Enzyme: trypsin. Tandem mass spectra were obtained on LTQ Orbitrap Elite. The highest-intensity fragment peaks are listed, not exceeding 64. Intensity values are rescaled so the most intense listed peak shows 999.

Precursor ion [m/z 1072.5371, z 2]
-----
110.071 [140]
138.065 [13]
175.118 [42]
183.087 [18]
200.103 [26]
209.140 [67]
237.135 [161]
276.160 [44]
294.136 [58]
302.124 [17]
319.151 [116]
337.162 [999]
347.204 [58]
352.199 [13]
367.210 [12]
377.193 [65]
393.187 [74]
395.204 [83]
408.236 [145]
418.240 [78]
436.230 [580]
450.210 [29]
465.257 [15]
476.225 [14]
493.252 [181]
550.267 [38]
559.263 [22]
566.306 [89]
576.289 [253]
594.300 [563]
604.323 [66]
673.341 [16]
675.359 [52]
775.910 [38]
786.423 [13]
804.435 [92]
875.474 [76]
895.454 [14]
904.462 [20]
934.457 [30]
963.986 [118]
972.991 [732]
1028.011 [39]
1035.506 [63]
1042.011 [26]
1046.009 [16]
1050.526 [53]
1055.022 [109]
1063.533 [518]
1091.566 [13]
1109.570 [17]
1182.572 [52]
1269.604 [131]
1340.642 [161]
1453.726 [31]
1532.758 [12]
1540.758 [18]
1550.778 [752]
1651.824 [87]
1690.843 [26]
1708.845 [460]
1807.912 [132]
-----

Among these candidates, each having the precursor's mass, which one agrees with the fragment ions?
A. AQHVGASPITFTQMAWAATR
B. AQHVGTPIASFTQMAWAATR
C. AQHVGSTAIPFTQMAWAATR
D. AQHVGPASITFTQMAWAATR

Answer: B
How many b and y ions does each candidate match? 19 for A, 26 for B, 19 for C and 19 for D.

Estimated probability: 0.99
Peaks accounted for: 110.071 -> H immonium, 175.118 -> y1, 200.103 -> b2, 209.140 -> int HV-28, 237.135 -> int HV, 319.151 -> b3-18, 337.162 -> b3, 347.204 -> y3, 395.204 -> int HVGT, 408.236 -> a4, 418.240 -> y4, 436.230 -> b4, 465.257 -> a5, 476.225 -> b5-17, 493.252 -> b5, 566.306 -> a6, 576.289 -> b6-18, 594.300 -> b6, 604.323 -> y5, 673.341 -> b7-18, 675.359 -> y6, 786.423 -> b8-18, 804.435 -> b8, 875.474 -> b9, 895.454 -> y17-18^2, 904.462 -> y17^2, 934.457 -> y8, 963.986 -> y18-18^2, 972.991 -> y18^2, 1028.011 -> y19-18^2, 1035.506 -> y9, 1063.533 -> p-18^2, 1091.566 -> b11-18, 1109.570 -> b11, 1182.572 -> y10, 1269.604 -> y11, 1340.642 -> y12, 1453.726 -> y13, 1532.758 -> y14-18, 1540.758 -> b15, 1550.778 -> y14, 1651.824 -> y15, 1690.843 -> y16-18, 1708.845 -> y16, 1807.912 -> y17